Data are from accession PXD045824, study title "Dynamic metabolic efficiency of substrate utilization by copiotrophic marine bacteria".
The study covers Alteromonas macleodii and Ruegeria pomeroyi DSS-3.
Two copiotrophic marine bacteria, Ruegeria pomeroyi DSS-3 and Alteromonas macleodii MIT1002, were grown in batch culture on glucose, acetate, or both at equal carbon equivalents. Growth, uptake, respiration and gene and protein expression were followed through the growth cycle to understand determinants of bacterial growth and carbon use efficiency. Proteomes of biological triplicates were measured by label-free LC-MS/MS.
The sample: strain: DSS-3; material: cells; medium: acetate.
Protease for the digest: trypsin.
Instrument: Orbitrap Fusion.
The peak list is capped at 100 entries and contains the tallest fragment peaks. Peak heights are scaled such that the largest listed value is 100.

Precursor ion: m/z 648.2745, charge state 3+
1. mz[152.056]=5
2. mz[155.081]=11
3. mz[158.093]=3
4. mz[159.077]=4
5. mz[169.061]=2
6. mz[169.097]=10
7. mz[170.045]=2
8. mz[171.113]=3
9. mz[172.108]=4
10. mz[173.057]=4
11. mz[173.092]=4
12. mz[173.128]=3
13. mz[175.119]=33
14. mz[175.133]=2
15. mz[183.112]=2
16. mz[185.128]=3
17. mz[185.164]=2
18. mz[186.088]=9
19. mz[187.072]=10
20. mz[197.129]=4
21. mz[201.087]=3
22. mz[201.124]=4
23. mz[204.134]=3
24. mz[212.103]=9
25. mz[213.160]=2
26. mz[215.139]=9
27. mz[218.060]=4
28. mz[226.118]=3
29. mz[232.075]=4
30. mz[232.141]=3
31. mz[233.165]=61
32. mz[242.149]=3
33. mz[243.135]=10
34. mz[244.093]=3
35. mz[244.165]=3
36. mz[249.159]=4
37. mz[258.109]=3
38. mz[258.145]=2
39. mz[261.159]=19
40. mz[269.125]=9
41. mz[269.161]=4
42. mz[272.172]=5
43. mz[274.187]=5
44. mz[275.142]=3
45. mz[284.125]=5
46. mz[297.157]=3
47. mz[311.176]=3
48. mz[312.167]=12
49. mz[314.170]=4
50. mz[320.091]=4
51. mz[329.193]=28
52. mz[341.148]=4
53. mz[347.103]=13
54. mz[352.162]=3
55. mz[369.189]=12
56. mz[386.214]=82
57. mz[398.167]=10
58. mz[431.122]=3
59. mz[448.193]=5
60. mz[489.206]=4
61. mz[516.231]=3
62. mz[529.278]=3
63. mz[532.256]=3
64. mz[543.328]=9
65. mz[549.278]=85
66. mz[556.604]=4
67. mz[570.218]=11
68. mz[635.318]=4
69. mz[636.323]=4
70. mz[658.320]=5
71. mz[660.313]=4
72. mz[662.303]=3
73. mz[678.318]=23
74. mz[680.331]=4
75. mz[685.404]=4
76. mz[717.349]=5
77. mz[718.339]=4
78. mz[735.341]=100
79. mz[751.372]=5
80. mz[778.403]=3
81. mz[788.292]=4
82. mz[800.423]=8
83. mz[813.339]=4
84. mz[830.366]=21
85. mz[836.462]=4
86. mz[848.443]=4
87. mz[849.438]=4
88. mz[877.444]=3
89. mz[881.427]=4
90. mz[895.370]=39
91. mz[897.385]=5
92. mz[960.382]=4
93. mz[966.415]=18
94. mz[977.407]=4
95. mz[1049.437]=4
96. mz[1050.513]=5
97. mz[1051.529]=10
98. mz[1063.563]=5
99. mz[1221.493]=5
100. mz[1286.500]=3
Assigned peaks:
y1 +R	175.119
y2 +G	232.141
y3 +P	329.193
y4 +G	386.214
y5 +Y	549.278
y5++	275.142
y6 +E	678.318
y7 +G	735.341
y8 +C[Carbamidomethyl]	895.370
y8++	448.193
y9 +A	966.415
b2 +FI	261.159
b5 +GPN	529.278
b6 +E	658.320
b8 +GD	830.366
b9 +M[Oxidation]	977.407
y1-NH3	158.093
y3-NH3	312.167
y4-NH3	369.189
y5-NH3	532.256
y6-H2O	660.313
y12-CH4SO	1221.493
b8-NH3	813.339
b9-NH3	960.382
a2	233.165
int(GP)	155.081
int(EG-CO)	159.077
int(EG-H2O)	169.061
int(IG)	171.113
int(GD)	173.057
int(EG)	187.072
int(PN)	212.103
int(C[Carbamidomethyl]G)	218.060
int(AC[Carbamidomethyl])	232.075
int(NE)	244.093
int(GPN)	269.125
int(GDM[Oxidation])	320.091
int(PNE)	341.148
int(C[Carbamidomethyl]GE)	347.103
int(GPNE)	398.167
Best candidate: FIGPNEGDM[Oxidation]AC[Carbamidomethyl]GEYGPGR
Estimated confidence: almost certain
Alternatives: none in contention
Molecular formula: C81H119N23O29S2
Bond coverage: 13 of 17
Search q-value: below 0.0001
Neutral mass: 1941.802 Da
Order taken from the database: F1-I2, G3-N5, G7-D8